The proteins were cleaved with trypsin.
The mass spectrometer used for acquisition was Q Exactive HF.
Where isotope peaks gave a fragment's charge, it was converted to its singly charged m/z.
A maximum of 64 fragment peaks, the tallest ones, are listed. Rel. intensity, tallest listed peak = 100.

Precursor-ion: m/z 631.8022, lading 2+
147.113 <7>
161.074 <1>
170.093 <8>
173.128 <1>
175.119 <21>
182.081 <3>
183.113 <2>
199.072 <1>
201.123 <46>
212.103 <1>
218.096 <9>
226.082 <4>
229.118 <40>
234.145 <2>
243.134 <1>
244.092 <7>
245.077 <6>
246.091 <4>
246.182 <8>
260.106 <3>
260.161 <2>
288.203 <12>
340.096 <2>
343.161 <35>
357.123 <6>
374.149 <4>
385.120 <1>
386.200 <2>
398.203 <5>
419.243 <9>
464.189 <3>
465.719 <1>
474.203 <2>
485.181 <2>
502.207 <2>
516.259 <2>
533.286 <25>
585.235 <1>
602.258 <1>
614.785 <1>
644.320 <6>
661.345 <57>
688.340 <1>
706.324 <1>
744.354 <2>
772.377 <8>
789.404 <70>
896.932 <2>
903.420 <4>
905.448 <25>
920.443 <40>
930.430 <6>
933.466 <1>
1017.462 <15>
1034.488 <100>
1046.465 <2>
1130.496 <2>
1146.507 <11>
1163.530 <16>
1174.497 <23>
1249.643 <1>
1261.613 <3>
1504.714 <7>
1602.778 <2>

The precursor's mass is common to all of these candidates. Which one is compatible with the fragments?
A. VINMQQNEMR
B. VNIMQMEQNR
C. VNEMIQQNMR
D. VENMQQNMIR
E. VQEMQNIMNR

Candidate D.

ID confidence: 99%
Fragment assignments: y1 = 175.119 | a2 = 201.123 | int NM-CO = 218.096 | int EN-H2O = 226.082 | b2 = 229.118 | int EN = 244.092 | int NM = 246.091 | int MQ = 260.106 | y2 = 288.203 | b3 = 343.161 | int NMQ = 374.149 | y3 = 419.243 | b4 = 474.203 | int NMQQ = 502.207 | y4-NH3 = 516.259 | y4 = 533.286 | b5-NH3 = 585.235 | b5 = 602.258 | y5-NH3 = 644.320 | y5 = 661.345 | y6-NH3 = 772.377 | y6 = 789.404 | y7-NH3 = 903.420 | y7 = 920.443 | y8-NH3 = 1017.462 | y8 = 1034.488 | y9-NH3 = 1146.507 | y9 = 1163.530